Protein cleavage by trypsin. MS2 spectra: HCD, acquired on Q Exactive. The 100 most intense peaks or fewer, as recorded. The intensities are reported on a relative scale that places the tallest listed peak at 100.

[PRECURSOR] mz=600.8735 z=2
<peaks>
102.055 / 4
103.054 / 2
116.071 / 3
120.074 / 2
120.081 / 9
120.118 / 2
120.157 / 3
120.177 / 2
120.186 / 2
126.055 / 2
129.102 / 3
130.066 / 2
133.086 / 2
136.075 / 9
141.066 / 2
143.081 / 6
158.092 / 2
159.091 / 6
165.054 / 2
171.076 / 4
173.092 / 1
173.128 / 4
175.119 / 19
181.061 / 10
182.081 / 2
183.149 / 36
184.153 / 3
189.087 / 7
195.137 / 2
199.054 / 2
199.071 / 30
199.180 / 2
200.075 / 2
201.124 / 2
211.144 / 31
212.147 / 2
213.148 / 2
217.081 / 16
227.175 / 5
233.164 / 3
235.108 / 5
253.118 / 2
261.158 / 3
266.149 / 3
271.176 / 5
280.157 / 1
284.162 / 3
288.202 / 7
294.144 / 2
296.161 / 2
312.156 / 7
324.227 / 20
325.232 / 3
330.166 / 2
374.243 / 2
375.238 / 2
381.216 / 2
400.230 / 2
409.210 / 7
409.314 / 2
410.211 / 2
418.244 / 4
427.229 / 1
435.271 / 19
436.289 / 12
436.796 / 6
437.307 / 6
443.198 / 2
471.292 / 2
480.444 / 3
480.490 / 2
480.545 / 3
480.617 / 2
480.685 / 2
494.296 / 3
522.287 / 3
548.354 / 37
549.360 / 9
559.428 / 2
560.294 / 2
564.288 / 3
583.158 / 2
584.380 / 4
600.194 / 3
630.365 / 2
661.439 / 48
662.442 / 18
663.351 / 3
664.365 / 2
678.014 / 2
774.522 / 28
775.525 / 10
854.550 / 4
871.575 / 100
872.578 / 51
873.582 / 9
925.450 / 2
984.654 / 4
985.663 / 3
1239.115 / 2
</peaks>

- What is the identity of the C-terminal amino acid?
  Arginine, i.e. R.

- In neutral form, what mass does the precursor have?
  In daltons, 1199.732, from (m/z − 1.00728) × 2.

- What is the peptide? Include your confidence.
  ESLPLLIFLR - 99%

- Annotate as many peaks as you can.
  y1 (175.119), y2 (288.202), y3 (435.271), y4 (548.354), y5 (661.439), y6 (774.522), y7 (871.575), y7²⁺ (436.289), y8 (984.654), b2 (217.081), b3 (330.166), y1-NH3 (158.092), y2-NH3 (271.176), y3-NH3 (418.244), y7-NH3 (854.550), b2-H2O (199.071), b3-H2O (312.156), b4-H2O (409.210), b5-H2O (522.287), a1 (102.055), a2 (189.087), int. SL-CO (173.128), int. LP-CO (183.149), int. LL-CO (199.180), int. SL (201.124), int. LP (211.144), int. LL (227.175), int. IF-CO (233.164), int. IF (261.158), int. LPL (324.227), int. LIF (374.243), int. PLLIF (584.380), imm F (120.081), int. LP-CO M+1 (184.153), b2-H2O M+1 (200.075), int. LP M+1 (212.147), int. LPL M+1 (325.232), b4-H2O M+1 (410.211), y4 M+1 (549.360), y5 M+1 (662.442), y6 M+1 (775.525), y7 M+1 (872.578), y7 M+2 (873.582), y8 M+1 (985.663)

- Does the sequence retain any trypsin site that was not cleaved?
  No, none.

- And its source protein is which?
  Small ribosomal subunit protein eS4 (RpS4, P41042), residues 40 to 49.